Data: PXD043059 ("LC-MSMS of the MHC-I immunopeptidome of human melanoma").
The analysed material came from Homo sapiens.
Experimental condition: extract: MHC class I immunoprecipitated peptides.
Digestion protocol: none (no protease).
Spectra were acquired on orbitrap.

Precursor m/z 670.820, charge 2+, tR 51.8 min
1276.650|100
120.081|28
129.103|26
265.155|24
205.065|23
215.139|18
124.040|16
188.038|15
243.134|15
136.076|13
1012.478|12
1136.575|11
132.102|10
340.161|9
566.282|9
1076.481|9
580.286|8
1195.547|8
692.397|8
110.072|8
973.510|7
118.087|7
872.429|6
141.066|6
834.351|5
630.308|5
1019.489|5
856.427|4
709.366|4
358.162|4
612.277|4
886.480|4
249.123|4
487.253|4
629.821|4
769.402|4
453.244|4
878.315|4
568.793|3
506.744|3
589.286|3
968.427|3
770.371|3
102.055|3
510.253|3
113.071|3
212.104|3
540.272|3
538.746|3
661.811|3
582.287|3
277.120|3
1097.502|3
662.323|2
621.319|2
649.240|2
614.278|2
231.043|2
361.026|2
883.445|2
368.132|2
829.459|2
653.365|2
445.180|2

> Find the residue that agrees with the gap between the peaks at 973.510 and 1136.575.
It works out to 163.065, which fits tyrosine (Y) (residue mass 163.063).

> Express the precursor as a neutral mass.
First m/z − 1.00728, then × 2: 1339.625 Da.

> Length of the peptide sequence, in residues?
Its length is 12 residues.

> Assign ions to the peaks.
y(1) = 118.087, y(2) = 265.155, y(6) = 692.397, y(7) = 829.459, y(8) = 886.480, y(9) = 973.510, y(9)++ = 487.253, y(10) = 1136.575, y(10)++ = 568.793, b(2) = 205.065, b(3) = 368.132, b(6) = 649.240, b(8) = 834.351, b(10) = 1076.481, b(10)++ = 538.746, b(11)++ = 612.277, b(2)-CH4SO = 141.066, b(9)-CH4SO = 883.445, parent-H2O++ = 661.811, int YSGH = 445.180, immonium E = 102.055, immonium H = 110.072, immonium F = 120.081, immonium Y = 136.076

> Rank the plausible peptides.
- GM[+15.9949]YSGHGKLEFV: 0.99